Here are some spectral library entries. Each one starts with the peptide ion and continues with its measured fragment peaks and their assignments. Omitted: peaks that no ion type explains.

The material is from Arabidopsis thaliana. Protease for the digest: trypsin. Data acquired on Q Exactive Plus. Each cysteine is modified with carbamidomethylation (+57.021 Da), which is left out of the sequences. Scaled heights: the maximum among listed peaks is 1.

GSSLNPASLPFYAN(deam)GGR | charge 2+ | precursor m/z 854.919
1250.612:1.000 y12;
882.410:0.906 y8;
289.161:0.390 y3;
136.075:0.263 Y immonium;
1082.525:0.221 y10;
214.082:0.208 b3-H2O;
228.134:0.198 internal LN;
995.494:0.178 y9;
120.080:0.139 F immonium;
327.165:0.137 b4-H2O;
1364.654:0.132 y13;
201.123:0.113 internal SL;
175.118:0.112 y1;
169.097:0.091 internal PA;
625.806:0.088 y12++;
475.226:0.087 y5;
173.129:0.087 internal SL-CO
Posterior probability: 99%